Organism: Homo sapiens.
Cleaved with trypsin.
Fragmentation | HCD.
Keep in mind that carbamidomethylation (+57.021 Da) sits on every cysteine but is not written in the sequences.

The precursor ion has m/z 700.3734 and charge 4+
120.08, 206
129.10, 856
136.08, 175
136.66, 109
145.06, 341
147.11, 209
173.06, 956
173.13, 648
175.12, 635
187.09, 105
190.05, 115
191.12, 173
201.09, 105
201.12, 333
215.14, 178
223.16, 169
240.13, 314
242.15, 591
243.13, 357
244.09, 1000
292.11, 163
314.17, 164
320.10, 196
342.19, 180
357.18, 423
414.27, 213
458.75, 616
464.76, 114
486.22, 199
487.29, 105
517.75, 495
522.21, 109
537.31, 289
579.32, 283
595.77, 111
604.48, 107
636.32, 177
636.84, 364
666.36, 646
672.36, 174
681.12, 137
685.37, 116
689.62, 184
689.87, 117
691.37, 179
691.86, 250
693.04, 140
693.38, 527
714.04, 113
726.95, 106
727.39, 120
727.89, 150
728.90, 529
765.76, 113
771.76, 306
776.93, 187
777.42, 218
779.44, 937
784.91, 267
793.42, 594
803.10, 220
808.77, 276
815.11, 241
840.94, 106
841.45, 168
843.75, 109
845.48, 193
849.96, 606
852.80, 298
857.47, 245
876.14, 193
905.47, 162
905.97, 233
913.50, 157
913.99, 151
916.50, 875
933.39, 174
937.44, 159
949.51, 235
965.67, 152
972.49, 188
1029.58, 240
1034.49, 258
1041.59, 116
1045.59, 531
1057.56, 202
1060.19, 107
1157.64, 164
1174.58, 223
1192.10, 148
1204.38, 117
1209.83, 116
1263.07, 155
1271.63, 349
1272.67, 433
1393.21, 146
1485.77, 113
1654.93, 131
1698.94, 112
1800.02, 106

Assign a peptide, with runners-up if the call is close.
[Carbamyl]-EALEKTEKQLEAIDQLHLEYAKR
ID confidence: near certain, 99%

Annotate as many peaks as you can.
  136.08 imm. Y
  145.06 a1
  173.06 b1
  175.12 y1
  201.09 internal EA
  215.14 internal LE-CO
  242.15 internal QL
  243.13 internal LE
  244.09 b2
  314.17 internal ALE
  357.18 b3
  458.75 y7²⁺
  486.22 b4
  487.29 internal KTEK
  537.31 y4
  579.32 y9²⁺
  636.84 y10²⁺
  666.36 y5
  693.38 y11²⁺
  728.90 y12²⁺
  771.76 y19³⁺
  779.44 y6
  784.91 y13-NH3²⁺
  793.42 y13²⁺
  841.45 y14-NH3²⁺
  849.96 y14²⁺
  876.14 y22³⁺
  905.47 y15-NH3²⁺
  913.99 y15²⁺
  916.50 y7
  972.49 b8
  1029.58 y8
  1157.64 y9
  1272.67 y10

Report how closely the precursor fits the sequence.
The error is +1.2 ppm, given a calculated m/z of 700.3725.